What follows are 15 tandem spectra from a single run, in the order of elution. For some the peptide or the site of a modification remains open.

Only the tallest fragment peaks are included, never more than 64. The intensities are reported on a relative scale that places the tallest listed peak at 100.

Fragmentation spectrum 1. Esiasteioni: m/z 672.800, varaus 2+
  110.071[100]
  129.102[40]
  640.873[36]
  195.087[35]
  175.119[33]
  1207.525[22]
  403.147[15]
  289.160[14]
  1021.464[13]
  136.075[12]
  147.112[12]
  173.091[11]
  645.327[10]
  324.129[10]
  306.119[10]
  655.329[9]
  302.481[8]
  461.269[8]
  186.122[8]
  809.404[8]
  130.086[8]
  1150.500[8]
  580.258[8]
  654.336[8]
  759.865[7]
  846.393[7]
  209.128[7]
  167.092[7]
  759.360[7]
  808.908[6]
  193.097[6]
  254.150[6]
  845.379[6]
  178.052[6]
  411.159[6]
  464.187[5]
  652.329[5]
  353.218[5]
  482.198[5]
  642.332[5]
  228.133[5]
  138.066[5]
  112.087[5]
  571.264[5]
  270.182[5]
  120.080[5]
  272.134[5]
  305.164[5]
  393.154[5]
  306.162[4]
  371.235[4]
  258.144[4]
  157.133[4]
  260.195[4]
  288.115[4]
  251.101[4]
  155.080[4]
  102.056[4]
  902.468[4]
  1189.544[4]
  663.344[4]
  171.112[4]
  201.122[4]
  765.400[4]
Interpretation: HGESAW[+31.9898]NLENR
Reliability: 90%
Formula: C55H81N19O21
Taxon: Rattus norvegicus
Residues the ladder does not order: N7-E9
Annotation:
imm(E) 102.056
imm(H) 110.071
imm(R-NH3) 112.087
a2 167.092
y1 175.119
b2 195.087
internal-NL 228.133
y2-NH3 272.134
internal-ESA 288.115
y2 289.160
b3-H2O 306.119
b3 324.129
b4-H2O 393.154
b4 411.159
b5-H2O 464.187
b5 482.198
y5 645.327
y6-H2O 845.379
y8 1021.464
y9 1150.500
y10 1207.525

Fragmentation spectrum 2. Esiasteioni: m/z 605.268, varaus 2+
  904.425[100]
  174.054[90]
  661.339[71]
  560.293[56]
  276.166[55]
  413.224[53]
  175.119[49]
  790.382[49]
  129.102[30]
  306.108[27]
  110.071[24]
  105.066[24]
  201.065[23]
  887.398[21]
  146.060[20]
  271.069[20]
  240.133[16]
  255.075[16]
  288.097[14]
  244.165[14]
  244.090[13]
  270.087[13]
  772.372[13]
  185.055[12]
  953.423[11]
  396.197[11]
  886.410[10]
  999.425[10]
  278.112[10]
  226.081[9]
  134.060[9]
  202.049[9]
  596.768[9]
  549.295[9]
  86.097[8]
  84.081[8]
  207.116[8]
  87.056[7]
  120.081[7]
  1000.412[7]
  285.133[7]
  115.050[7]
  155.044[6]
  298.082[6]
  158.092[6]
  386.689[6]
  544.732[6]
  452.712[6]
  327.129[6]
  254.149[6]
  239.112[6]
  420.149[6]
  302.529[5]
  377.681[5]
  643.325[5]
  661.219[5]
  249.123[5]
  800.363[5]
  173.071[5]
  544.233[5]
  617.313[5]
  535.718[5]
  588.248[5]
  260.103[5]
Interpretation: SW[+31.9898]NETFHTR
Reliability: 90%
Formula: C52H72N16O18
Residues the ladder does not order: S1-W2
Annotation:
imm(N) 87.056
imm(H) 110.071
imm(F) 120.081
y1-NH3 158.092
y1 175.119
internal-NE-H2O 226.081
internal-HT 239.112
internal-NE 244.090
internal-TF 249.123
y2 276.166
a2 278.112
internal-FH 285.133
b2-H2O 288.097
b2 306.108
y6-H2O++ 386.689
y3-NH3 396.197
y3 413.224
b3 420.149
y7++ 452.712
y4 560.293
y5-H2O 643.325
y5 661.339
y6-H2O 772.372
y6 790.382
y7-H2O 886.410
y7-NH3 887.398
y7 904.425

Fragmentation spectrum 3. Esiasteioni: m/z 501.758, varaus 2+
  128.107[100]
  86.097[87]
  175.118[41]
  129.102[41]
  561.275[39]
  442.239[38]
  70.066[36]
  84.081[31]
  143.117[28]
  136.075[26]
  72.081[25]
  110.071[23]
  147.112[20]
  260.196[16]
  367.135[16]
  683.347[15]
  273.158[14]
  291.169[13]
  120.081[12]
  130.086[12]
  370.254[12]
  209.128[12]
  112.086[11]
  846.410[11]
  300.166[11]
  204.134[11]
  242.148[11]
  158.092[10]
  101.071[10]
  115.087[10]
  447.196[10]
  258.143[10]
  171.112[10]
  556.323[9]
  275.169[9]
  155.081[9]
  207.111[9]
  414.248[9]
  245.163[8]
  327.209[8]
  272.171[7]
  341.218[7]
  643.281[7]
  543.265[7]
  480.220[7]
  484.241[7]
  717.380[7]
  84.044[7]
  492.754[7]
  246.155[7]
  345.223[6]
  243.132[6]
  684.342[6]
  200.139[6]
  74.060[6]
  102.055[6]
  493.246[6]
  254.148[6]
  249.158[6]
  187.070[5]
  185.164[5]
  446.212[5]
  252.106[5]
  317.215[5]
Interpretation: GLRDPW[+31.9898]AR
Reliability: 90%
Formula: C43H67N15O13
Residues the ladder does not order: G1-L2, P5-W6
Annotation:
imm(P) 70.066
imm(L/I) 86.097
imm(R-NH3) 112.086
a2 143.117
y1-NH3 158.092
b2 171.112
y1 175.118
y2 246.155
b3 327.209
b4 442.239
y3-H2O 446.212
y3-NH3 447.196
precursor-H2O++ 492.754
precursor-NH3++ 493.246
y4-H2O 543.265
y4 561.275

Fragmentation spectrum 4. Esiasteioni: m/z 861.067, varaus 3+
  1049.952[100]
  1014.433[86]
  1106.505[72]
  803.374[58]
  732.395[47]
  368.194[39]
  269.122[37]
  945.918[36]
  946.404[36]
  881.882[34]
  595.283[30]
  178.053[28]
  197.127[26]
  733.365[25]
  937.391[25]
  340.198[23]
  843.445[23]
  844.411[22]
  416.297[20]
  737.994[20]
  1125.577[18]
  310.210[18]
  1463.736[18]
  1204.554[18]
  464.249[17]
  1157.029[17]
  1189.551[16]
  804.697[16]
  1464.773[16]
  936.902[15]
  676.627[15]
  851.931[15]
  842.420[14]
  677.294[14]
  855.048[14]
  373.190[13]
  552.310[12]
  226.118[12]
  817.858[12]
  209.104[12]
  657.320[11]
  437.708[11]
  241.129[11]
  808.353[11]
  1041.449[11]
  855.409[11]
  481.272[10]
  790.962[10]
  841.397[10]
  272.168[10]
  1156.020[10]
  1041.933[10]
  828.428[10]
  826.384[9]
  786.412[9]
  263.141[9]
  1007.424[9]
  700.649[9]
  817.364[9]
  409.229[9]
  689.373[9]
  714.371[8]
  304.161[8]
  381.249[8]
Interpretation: GNPVIAHQEEAEDVSEEAPMRDR with an M+2 precursor
Reliability: 99%
Formula: C105H167N33O41S
Residues the ladder does not order: G1-N2, E10-D13, V14-E16, A18-R23
Annotation:
internal-PV 197.127
internal-AH 209.104
a3 241.129
b3 269.122
internal-PVI 310.210
a4 340.198
b4 368.194
y6++ 373.190
internal-PVIA 381.249
y7++ 437.708
b5-NH3 464.249
b5 481.272
b6 552.310
y10++ 595.283
y5-NH3 657.320
b7 689.373
y21+++ 803.374
y14-H2O++ 808.353
y14++ 817.364
y15++ 881.882
y16-H2O++ 936.902
y16-NH3++ 937.391
y16++ 945.918
y17++ 1014.433
y18-NH3++ 1041.449
y18++ 1049.952
y19++ 1106.505
y20++ 1156.020
y10 1189.551
y21++ 1204.554

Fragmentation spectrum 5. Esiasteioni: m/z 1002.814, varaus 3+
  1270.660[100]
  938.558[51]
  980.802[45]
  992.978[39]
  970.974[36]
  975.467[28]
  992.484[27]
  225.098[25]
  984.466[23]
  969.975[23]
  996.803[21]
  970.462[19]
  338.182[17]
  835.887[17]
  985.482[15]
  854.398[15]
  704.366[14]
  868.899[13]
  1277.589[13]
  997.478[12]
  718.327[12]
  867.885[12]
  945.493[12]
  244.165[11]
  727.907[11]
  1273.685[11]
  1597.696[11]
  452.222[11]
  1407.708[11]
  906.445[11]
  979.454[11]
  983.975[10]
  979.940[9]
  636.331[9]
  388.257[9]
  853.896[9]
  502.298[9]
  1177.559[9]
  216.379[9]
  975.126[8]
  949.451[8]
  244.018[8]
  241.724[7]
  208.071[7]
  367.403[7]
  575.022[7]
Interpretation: SHLNHEKEM[+15.9949]FAQEHPEVNSLEEVVR with an M+2 precursor
Reliability: 90%
Formula: C128H198N38O44S
Residues the ladder does not order: S1-H2, H5-E6, K7-E8, M9-E13, P15-V17, N18-E21, E22-R25
Annotation:
b2 225.098
b3 338.182
b4 452.222
y4 502.298
y12++ 704.366
b6 718.327
b14++ 867.885
y8 945.493
b8 975.467
y11 1270.660
y12 1407.708
b13 1597.696

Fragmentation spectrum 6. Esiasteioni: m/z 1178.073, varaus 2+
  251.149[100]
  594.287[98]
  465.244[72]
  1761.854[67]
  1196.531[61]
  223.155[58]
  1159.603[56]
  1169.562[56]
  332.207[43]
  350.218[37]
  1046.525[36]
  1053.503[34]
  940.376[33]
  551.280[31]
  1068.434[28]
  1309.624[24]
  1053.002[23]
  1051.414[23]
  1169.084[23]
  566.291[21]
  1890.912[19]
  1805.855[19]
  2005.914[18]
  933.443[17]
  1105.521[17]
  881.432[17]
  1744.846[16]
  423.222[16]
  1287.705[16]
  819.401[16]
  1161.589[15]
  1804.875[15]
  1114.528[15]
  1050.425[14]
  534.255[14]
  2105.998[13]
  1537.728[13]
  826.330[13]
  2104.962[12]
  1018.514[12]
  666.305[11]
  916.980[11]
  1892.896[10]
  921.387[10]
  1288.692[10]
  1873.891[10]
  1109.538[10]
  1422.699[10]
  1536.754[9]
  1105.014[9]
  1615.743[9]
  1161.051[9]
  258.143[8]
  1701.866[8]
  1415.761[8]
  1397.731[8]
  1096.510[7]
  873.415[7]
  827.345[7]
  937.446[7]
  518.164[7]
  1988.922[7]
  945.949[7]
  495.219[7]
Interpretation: unidentified

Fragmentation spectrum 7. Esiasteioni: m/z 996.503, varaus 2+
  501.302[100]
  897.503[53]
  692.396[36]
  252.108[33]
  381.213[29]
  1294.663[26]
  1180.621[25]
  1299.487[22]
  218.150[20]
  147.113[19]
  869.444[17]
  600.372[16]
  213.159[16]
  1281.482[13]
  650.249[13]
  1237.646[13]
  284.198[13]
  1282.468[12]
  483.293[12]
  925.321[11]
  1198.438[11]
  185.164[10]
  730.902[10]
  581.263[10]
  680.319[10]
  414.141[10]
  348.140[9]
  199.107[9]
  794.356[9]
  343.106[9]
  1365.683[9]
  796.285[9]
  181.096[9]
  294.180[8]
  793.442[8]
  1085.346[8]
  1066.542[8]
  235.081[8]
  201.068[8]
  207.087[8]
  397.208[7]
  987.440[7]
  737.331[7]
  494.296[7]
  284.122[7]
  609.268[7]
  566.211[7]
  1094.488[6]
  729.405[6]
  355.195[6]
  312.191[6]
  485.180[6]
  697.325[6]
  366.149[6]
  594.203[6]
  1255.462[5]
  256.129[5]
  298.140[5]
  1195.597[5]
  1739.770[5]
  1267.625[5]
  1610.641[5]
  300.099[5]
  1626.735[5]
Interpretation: VLAC[+125.0477]NAGGPGEPAEVPGTVK with an M+1 precursor
Reliability: 99%
Formula: C86H139N23O29S
Taxon: Rattus norvegicus
Residues the ladder does not order: V1-L2, C4-N5, P9-E11, P12-A13, P16-V19
Annotation:
y1 147.113
a2 185.164
b2 213.159
internal-PGT 256.129
internal-PGE 284.122
b3 284.198
internal-EPA 298.140
internal-AC[+125.0477] 300.099
internal-C[+125.0477]N 343.106
internal-VPGT 355.195
internal-PAEV 397.208
internal-AC[+125.0477]N 414.141
y5-H2O 483.293
internal-AC[+125.0477]NA 485.180
y5 501.302
y6 600.372
b5-NH3 609.268
b6-NH3 680.319
b6 697.325
y7 729.405
b7-NH3 737.331
b8-NH3 794.356
y9 897.503
y11-NH3 1066.542
b11 1094.488
y12 1180.621
y13 1237.646
y14 1294.663
y15 1365.683
b17-H2O 1626.735

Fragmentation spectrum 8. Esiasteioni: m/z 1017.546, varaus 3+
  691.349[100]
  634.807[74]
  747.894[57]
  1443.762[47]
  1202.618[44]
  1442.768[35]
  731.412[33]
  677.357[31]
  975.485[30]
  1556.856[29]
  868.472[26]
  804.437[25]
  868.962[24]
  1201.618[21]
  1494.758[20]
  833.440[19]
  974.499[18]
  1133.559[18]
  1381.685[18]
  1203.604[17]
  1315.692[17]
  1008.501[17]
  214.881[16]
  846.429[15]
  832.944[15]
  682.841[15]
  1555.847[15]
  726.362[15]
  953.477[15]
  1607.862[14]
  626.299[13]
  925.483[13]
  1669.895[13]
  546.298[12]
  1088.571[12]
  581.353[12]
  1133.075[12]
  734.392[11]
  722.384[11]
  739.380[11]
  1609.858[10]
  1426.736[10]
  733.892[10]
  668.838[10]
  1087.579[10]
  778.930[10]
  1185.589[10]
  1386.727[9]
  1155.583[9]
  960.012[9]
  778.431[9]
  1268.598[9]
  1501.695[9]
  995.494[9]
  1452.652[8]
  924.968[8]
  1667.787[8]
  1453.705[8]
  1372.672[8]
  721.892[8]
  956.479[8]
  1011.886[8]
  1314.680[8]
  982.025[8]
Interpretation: FRGHLDNISNNLLIGAINIEN[+0.9840]GKANSVR
Reliability: 98%
Formula: C131H216N42O42
Taxon: Rattus norvegicus
Residues the ladder does not order: F1-D6, N7-I8, S9-N11, G22-K23, A24-R28
Annotation:
y5 546.298
b11-NH3++ 626.299
b11++ 634.807
b12-NH3++ 682.841
b12++ 691.349
y14++ 722.384
b6 726.362
y7 731.412
b13-NH3++ 739.380
b13++ 747.894
y15++ 778.930
b14++ 804.437
b15++ 832.944
b15++ isotope 833.440
y8 846.429
b16++ 868.472
b8 953.477
y9 975.485
b18++ 982.025
precursor-NH3+++ 1011.886
y10 1088.571
y11-NH3 1185.589
y11 1202.618
b11 1268.598
y12 1315.692
b12 1381.685
y13 1386.727
y14-NH3 1426.736
y14 1443.762
b13 1494.758
y15 1556.856
b14 1607.862
y16 1669.895

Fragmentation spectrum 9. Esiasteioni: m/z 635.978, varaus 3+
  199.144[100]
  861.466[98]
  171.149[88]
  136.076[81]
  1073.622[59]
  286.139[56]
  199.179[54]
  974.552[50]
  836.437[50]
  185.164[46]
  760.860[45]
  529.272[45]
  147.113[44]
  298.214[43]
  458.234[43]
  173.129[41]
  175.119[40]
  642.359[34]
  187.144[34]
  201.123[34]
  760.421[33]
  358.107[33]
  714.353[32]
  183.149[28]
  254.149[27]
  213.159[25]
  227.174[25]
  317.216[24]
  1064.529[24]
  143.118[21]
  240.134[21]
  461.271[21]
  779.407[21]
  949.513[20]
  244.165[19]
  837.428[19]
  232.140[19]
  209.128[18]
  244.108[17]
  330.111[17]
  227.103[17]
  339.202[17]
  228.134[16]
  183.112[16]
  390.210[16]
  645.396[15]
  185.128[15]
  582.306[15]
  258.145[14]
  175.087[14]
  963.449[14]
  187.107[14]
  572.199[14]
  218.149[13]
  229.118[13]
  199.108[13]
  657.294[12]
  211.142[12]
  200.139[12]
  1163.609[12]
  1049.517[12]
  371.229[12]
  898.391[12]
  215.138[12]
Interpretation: GDLVC[+125.0477]EVDLGHLAPEGR with an M+1 precursor
Reliability: 99%
Formula: C81H129N23O28S
Taxon: Rattus norvegicus
Residues the ladder does not order: G1-L3, C5-E6, V7-D8, P14-E15
Annotation:
y1 175.119
y2 232.140
a3 258.145
b3 286.139
y7++ 390.210
y4 458.234
y5 529.272
internal-C[+125.0477]EVD 572.199
y11++ 582.306
y6 642.359
y13++ 760.860
y7 779.407
y8 836.437
y9 949.513
y11 1163.609

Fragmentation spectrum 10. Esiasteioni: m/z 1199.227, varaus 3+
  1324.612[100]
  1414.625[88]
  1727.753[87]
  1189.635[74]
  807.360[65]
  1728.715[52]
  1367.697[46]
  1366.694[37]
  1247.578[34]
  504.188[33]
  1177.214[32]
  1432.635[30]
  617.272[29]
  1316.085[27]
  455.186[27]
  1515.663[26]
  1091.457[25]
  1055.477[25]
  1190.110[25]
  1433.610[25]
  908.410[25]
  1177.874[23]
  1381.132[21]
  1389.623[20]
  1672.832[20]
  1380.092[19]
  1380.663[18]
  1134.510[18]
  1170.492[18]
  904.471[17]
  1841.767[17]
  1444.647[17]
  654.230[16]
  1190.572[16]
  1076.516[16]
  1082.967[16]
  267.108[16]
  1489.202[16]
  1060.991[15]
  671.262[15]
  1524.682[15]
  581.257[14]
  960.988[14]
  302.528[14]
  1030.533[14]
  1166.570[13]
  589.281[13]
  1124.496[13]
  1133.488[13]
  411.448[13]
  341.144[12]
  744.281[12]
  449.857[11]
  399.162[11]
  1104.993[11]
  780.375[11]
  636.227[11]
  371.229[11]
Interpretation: IGC[+125.0477]FALSEPGNGSDAGAASTTAREEGDSWVLNGTK with an M+2 precursor
Reliability: 90%
Formula: C151H233N43O57S
Taxon: Rattus norvegicus
Residues the ladder does not order: I1-C3, S7-E8, P9-G10, G12-D14, A15-E25, G26-D27, S28-K35
Annotation:
b3 399.162
internal-GC[+125.0477]FA 504.188
b5 617.272
y8 904.471
y21++ 1060.991
y10 1076.516
y24++ 1190.572
y25++ 1247.578
y27-NH3++ 1316.085
y27++ 1324.612
b28-H2O++ 1380.092
y29++ 1432.635
y30++ 1489.202
y31-H2O++ 1515.663
y31++ 1524.682

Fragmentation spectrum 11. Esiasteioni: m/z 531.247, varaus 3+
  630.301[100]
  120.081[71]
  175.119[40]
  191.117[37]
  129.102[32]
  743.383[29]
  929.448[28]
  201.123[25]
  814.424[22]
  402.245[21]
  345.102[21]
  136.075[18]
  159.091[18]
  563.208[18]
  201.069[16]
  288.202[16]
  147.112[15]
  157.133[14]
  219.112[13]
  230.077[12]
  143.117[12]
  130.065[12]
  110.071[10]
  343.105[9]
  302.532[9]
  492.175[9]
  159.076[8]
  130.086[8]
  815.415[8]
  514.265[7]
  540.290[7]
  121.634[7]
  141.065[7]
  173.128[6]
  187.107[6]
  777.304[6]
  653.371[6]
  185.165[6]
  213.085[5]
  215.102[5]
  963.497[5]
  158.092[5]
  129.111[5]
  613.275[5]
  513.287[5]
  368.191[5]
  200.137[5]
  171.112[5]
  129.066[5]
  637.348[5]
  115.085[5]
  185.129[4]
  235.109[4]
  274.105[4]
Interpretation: AFDNDVDALC[+125.0477]NLR with an M+1 precursor
Reliability: 99%
Formula: C67H103N19O24S
Taxon: Rattus norvegicus
Residues the ladder does not order: A1-F2, D3-D5
Annotation:
imm(F) 120.081
internal-AL-CO 157.133
y1-NH3 158.092
y1 175.119
internal-AL 185.129
internal-DV-CO 187.107
a2 191.117
internal-DV 215.102
b2 219.112
internal-DN 230.077
y2 288.202
internal-C[+125.0477]N 343.105
internal-DND 345.102
y3 402.245
internal-FDND 492.175
b5 563.208
y4-NH3 613.275
y4 630.301
y5 743.383
b7 777.304
y6 814.424
y7 929.448

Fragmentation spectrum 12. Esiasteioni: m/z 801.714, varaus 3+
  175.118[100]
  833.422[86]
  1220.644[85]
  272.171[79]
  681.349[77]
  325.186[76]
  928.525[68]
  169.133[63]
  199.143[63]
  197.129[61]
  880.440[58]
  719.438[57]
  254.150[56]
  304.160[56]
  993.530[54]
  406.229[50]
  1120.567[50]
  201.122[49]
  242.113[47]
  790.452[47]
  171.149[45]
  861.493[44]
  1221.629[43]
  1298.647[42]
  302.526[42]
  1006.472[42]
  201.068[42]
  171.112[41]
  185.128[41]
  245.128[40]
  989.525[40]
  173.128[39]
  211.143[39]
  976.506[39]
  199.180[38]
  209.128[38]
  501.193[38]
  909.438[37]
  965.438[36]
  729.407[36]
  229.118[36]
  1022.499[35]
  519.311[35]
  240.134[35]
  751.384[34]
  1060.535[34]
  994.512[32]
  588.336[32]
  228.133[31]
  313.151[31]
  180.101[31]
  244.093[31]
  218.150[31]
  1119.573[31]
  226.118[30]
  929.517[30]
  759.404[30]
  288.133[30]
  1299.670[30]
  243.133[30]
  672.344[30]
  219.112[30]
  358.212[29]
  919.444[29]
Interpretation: FASYC[+125.0477]LTEPGSGSDAASLLTSAK with an M+2 precursor
Reliability: 90%
Formula: C104H161N25O38S
Residues the ladder does not order: F1-A2, S3-E8, P9-S11, G12-D14, S17-L18, T20-S21, A22-K23
Annotation:
y2-NH3 201.122
y2 218.150
b2 219.112
b3-H2O 288.133
y4 406.229
y5 519.311
y15-H2O++ 672.344
y15++ 681.349
y7 719.438
y8 790.452
y9 861.493
y12 1120.567

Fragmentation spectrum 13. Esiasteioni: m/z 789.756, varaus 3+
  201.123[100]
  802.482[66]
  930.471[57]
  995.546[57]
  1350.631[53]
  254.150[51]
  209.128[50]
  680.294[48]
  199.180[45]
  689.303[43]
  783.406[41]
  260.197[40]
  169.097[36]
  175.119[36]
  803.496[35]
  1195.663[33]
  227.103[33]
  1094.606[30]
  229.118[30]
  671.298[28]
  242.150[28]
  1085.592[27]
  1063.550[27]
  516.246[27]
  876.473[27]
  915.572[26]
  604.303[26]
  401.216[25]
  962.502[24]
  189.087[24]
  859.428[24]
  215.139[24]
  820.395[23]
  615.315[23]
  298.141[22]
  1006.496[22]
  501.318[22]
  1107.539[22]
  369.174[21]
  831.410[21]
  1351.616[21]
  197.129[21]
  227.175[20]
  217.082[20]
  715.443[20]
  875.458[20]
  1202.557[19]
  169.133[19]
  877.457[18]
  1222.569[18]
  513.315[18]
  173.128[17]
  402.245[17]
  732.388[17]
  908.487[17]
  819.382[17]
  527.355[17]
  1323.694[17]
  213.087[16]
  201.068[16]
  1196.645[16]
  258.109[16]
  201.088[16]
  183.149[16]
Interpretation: VPAEAFPAFLQTVSLEDYLKK with an M+1 precursor
Reliability: 80%
Not ruled out: another sequence or form 20%
Annotation:
a2 169.133
b2 197.129
b6 615.315
b8 783.406
y15++ 876.473
b9 930.471
y8 995.546
y19++ 1085.592
y9 1094.606
y10 1195.663
y11 1323.694

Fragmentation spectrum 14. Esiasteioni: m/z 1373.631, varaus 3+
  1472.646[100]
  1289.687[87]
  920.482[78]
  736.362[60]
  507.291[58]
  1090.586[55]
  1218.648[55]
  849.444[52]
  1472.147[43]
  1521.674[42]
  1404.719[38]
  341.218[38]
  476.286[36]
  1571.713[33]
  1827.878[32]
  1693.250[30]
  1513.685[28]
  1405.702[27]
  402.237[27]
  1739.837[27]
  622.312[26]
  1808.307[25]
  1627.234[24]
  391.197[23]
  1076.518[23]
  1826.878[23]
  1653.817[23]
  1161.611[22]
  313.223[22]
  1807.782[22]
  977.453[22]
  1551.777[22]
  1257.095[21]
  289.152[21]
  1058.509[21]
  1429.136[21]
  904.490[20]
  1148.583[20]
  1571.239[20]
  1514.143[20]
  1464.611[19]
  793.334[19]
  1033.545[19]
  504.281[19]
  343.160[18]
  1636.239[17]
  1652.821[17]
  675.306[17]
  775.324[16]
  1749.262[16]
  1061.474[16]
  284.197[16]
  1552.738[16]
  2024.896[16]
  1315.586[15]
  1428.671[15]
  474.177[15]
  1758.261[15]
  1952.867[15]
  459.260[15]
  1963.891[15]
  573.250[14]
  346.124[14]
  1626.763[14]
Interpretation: GILGYTEDQVVSC[+125.0477]DFNSNSHSSTFDAGAGIALNDNFVK with an M+1 precursor
Reliability: 80%
Not ruled out: another sequence or form 20%
Annotation:
b3 284.197
a4 313.223
b4 341.218
internal-DQV 343.160
internal-TED 346.124
a5 476.286
b5 504.281
y4 507.291
y5 622.312
y6 736.362
y7 849.444
y8 920.482
b9 977.453
b10-H2O 1058.509
b10 1076.518
y10 1090.586
y11 1161.611
y12 1218.648
y24++ 1257.095
y13 1289.687
y14 1404.719
y27++ 1472.147
b13-H2O 1472.646
y28++ 1521.674
y15 1551.777
y29++ 1571.239
y16 1652.821
y16 isotope 1653.817
y17 1739.837
y33++ 1807.782
y18 1826.878
y18 isotope 1827.878

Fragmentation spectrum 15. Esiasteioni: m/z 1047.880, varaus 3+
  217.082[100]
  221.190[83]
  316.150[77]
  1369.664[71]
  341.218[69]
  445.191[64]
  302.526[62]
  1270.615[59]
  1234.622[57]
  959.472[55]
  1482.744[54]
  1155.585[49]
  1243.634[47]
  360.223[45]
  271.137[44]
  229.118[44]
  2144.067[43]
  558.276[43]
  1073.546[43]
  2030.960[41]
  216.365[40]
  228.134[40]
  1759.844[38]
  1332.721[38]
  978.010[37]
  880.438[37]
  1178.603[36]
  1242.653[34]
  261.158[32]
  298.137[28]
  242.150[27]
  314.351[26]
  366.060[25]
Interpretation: EVESILKKNSDWIWDWSSRPENVPPK with an M+2 precursor
Reliability: 55%
Not ruled out: another sequence or form 45%
Annotation:
b2 229.118
y3 341.218
b4 445.191
b5 558.276

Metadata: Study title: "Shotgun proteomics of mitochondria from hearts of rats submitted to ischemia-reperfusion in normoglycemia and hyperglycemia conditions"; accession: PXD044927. Sample: Rattus norvegicus. Study of how hyperglycemia affects heart sensitivity to ischemia-reperfusion. Isolated rat hearts were perfused ex vivo with normoglycemic or hyperglycemic Krebs-Henseleit buffer and submitted to ischemia-reperfusion, and cardiac mitochondria were analysed by label-free shotgun proteomics. Mitochondria isolated from perfused hearts; proteins briefly run into SDS-PAGE, single band excised, trypsin digested; label-free LC-MS/MS on Q Exactive HF. Sample conditions: material: cardiac mitochondria; treatment: ex vivo ischemia-reperfusion; medium: hyperglycemic Krebs-Henseleit buffer. Digestion of the proteins employed trypsin. Measured on Q Exactive HF.